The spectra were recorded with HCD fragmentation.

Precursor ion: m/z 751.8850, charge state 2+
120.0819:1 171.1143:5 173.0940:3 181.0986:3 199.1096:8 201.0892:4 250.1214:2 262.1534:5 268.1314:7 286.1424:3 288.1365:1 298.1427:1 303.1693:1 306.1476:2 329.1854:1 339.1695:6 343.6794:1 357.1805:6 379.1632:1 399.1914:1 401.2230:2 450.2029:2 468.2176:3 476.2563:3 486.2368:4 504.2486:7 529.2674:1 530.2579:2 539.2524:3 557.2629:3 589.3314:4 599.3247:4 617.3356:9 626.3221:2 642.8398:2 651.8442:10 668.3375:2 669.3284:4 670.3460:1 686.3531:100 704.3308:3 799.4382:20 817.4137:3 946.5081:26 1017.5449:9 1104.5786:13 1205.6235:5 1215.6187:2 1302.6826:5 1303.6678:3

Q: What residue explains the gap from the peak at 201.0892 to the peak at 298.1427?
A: Here the gap is 97.0535, a match for proline (P) with its residue mass of 97.0528.

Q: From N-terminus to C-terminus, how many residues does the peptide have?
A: Peptide length = 14 residues.

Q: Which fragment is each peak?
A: 262.1534 -> y2 +SR, 686.3531 -> y6, 799.4382 -> y7 +L, 946.5081 -> y8 +F, 1017.5449 -> y9 +A, 1104.5786 -> y10 +S, 1205.6235 -> y11 +T, 1302.6826 -> y12 +P, 651.8442 -> y12^2+, 201.0892 -> b2 +AE, 298.1427 -> b3 +P, 399.1914 -> b4 +T, 557.2629 -> b6 +SA, 704.3308 -> b7 +F, 817.4137 -> b8 +L, 668.3375 -> y6-H2O, 669.3284 -> y6-NH3, 642.8398 -> y12-H2O^2+, 468.2176 -> b5-H2O, 539.2524 -> b6-H2O, 173.0940 -> a2, 529.2674 -> a6, 171.1143 -> internal PT-CO, 181.0986 -> internal PT-H2O, 199.1096 -> internal PT, 268.1314 -> internal PTS-H2O, 286.1424 -> internal PTS, 288.1365 -> internal SAF-H2O, 306.1476 -> internal SAF, 357.1805 -> internal PTSA, 504.2486 -> internal PTSAF, 617.3356 -> internal PTSAFL, 120.0819 -> Imm-F

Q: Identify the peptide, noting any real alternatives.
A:
  AEPTSAFLPPTESR: very strong, 99%